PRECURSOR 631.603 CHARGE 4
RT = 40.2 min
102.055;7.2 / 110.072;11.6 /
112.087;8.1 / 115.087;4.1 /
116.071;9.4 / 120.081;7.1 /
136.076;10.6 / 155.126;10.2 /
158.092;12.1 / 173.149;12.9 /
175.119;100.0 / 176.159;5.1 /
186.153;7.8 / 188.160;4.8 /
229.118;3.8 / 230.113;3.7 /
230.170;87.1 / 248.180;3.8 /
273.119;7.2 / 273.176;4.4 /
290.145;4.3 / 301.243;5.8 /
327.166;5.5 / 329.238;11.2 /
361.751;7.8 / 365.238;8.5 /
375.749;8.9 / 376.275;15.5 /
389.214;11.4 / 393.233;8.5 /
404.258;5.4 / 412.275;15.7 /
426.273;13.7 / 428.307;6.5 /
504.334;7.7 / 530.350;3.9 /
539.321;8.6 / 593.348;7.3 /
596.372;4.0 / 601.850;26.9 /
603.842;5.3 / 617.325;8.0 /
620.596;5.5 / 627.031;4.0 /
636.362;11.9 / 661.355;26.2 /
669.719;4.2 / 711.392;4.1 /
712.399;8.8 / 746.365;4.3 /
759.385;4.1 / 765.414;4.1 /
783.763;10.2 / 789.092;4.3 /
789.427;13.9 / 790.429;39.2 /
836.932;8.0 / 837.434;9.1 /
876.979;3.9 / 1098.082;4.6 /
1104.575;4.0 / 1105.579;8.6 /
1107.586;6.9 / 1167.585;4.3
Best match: (tmt)-YK(tmt)TPEEDVK(tmt)EVEVDR (99%)
Modifications: a TMT 6/10/11-plex tag on the N-terminus, a TMT 6/10/11-plex tag on K2 and a TMT 6/10/11-plex tag on K9
Theoretical neutral mass: 2522.3837 Da
Explained intensity: 60%
Bond coverage: 11 of 14
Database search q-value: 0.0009
Protein: Collagen alpha-1(XII) chain (COL12A1, Q99715)
Residues: 1600-1614
Measured neutral mass: 2522.383 Da
Residues whose order the peaks leave open: P4-E5, V8-K9, V11-E12
Peak assignments: y1 (175.12) | y2 (290.15) | y3 (389.21) | y5 (617.33) | y6 (746.37) | y8^2+ (601.85) | y12^2+ (836.93) | b1 (393.23) | b2^2+ (375.75) | b3^2+ (426.27) | b5^2+ (539.32) | b6^2+ (603.84) | b7^2+ (661.36) | b9^3+ (593.35) | b10^3+ (636.36) | b12^3+ (712.40) | b14^3+ (783.76) | y1-NH3 (158.09) | y2-NH3 (273.12) | a1 (365.24) | internal EV (229.12) | E immonium (102.06) | R-NH3 immonium (112.09) | Y immonium (136.08) | tag ion (230.17) | y12^2+ iso1 (837.43)

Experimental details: Organism(s): Homo sapiens. Sample conditions: run type: fraction series; material: corneal stroma tissue (surgical lenticule); clinical group: myopia; tmt channels: low myopia (3 pools) and high myopia (3 pools); fraction: fraction 5. Protease used: trypsin. Run on Q Exactive, fragmented with HCD.